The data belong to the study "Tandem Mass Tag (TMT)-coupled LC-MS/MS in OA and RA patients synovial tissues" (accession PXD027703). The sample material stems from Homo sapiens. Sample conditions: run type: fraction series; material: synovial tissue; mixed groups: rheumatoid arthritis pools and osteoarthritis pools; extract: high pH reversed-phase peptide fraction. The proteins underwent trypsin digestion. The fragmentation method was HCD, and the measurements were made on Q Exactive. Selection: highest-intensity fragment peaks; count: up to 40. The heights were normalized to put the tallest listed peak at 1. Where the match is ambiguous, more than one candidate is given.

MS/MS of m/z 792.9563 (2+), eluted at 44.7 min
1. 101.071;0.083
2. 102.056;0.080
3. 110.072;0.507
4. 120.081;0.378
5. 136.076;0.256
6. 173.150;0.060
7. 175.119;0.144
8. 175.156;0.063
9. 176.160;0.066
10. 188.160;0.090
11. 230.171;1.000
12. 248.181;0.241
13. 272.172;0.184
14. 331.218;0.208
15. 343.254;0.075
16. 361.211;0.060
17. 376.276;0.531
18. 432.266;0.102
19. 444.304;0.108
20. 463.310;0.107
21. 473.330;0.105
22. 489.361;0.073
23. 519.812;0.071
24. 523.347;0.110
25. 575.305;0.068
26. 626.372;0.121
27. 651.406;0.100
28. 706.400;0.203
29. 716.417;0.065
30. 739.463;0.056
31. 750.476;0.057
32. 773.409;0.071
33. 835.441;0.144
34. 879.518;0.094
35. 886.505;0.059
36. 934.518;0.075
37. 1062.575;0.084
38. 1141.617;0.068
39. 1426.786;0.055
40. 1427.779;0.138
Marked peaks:
* 376.28 = y_1
* 523.35 = y_2
* 651.41 = y_3
* 750.48 = y_4
* 879.52 = y_5
* 1141.62 = y_7
* 331.22 = b_1
* 444.30 = b_2
* 706.40 = b_4
* 835.44 = b_5
* 934.52 = b_6
* 1062.58 = b_7
* 101.07 = immonium Q
* 102.06 = immonium E
* 120.08 = immonium F
* 230.17 = whole tag
ID: [+229.1629]-TLFDEVQFK[+229.1629]
Reliability: 99%
Alternatives: none close
Monoisotopic mass: 1583.8965 Da; Mass error: +1.0 ppm; Matched intensity: 54%; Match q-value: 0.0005; Protein match: Nesprin-1 (SYNE1, Q8NF91); Protein's organism: Homo sapiens